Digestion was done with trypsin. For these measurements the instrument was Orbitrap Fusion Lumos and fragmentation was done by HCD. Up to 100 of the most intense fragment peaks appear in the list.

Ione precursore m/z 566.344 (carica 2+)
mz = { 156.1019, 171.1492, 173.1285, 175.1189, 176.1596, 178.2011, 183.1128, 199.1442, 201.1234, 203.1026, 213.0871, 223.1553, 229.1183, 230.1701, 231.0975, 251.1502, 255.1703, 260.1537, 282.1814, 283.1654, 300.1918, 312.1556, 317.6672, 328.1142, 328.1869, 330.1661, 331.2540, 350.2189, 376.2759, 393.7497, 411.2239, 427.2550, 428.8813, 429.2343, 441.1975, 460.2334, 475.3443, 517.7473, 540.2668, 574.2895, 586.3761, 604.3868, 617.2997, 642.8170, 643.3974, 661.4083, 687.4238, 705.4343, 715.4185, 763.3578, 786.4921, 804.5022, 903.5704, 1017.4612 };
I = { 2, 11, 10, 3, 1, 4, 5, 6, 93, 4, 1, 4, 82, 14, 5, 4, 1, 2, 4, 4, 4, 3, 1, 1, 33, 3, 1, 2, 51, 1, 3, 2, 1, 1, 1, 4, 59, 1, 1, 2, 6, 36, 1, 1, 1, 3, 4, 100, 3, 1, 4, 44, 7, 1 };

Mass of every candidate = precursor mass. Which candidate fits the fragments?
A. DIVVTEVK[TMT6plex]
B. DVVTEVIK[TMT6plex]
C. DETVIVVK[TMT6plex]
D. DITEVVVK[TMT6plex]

A.

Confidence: high
Assignments:
* 376.2759 = y1
* 475.3443 = y2
* 604.3868 = y3
* 705.4343 = y4
* 804.5022 = y5
* 903.5704 = y6
* 229.1183 = b2
* 328.1869 = b3
* 427.2550 = b4
* 586.3761 = y3-H2O
* 687.4238 = y4-H2O
* 786.4921 = y5-H2O
* 393.7497 = y5-H2O++
* 201.1234 = a2
* 300.1918 = a3
* 171.1492 = VV-CO internal
* 199.1442 = VV internal
* 203.1026 = TE-CO internal
* 213.0871 = TE-H2O internal
* 231.0975 = TE internal
* 312.1556 = VTE-H2O internal
* 330.1661 = VTE internal
* 429.2343 = VVTE internal
* 230.1701 = intact tag